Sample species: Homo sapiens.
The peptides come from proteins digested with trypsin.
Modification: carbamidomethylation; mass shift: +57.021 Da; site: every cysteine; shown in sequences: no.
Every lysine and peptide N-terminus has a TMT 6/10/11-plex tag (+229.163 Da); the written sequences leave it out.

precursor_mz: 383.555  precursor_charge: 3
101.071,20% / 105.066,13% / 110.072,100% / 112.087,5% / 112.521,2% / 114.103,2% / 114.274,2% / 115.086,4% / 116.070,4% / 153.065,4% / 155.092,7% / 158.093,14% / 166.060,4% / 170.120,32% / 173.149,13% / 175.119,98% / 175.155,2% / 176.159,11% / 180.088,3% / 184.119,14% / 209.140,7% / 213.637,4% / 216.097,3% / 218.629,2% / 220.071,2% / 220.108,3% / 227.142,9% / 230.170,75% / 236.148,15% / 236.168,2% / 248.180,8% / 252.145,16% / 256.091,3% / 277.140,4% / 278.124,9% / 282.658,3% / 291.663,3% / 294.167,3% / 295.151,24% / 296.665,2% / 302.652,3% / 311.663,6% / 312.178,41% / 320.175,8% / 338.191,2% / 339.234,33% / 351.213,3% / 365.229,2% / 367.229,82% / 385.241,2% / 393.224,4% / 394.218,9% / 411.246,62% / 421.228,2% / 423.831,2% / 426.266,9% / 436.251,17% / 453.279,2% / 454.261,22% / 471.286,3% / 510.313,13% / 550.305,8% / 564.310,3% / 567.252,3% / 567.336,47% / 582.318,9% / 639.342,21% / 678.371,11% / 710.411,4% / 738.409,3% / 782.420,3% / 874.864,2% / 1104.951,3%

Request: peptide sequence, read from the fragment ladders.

Precursor m/z = 383.555, charge = 3+, neutral mass = 1147.643 Da.

We read the y series from the C-terminus, starting from water plus a proton (19.018):
y1 175.119: +156.101 = R
y2 312.178: +137.059 = H
y3 411.246: +99.068 = V
y4 510.313: +99.067 = V
y5 567.336: +57.023 = G
y7 782.420: +215.084 = a gap (could be N + T, or Q + S, in either order)
Intact peptide (MH+) less the final y ion: 366.23 = H with the terminal +229.16

For the b series, read from the N-terminus and start from a proton (1.007):
b1 367.229: +366.222 = H with the terminal +229.16
b2 454.261: +87.032 = S
b3 582.318: +128.057 = Q
b4 639.342: +57.024 = G
b5 738.409: +99.067 = V
From the last b ion up to MH+ less water: 392.23 = residues not identified by this step

The matching peptide is HSQGVVHR; 1147.641 Da is its calculated mass.

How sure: confident
Identified fragments: 101.071 = imm Q, 110.072 = imm H, 112.087 = imm R-NH3, 158.093 = y1-NH3, 175.119 = y1, 184.119 = b1^2, 216.097 = int SQ, 218.629 = b2-H2O^2, 230.170 = whole tag, 282.658 = b3-H2O^2, 291.663 = b3^2, 294.167 = y2-H2O, 295.151 = y2-NH3, 311.663 = b4-NH3^2, 312.178 = y2, 320.175 = b4^2, 339.234 = a1, 367.229 = b1, 393.224 = int GVVH, 394.218 = y3-NH3, 411.246 = y3, 426.266 = a2, 436.251 = b2-H2O, 454.261 = b2, 510.313 = y4, 550.305 = y5-NH3, 564.310 = b3-H2O, 567.336 = y5, 582.318 = b3, 639.342 = b4, 678.371 = y6-NH3, 710.411 = a5, 738.409 = b5, 782.420 = y7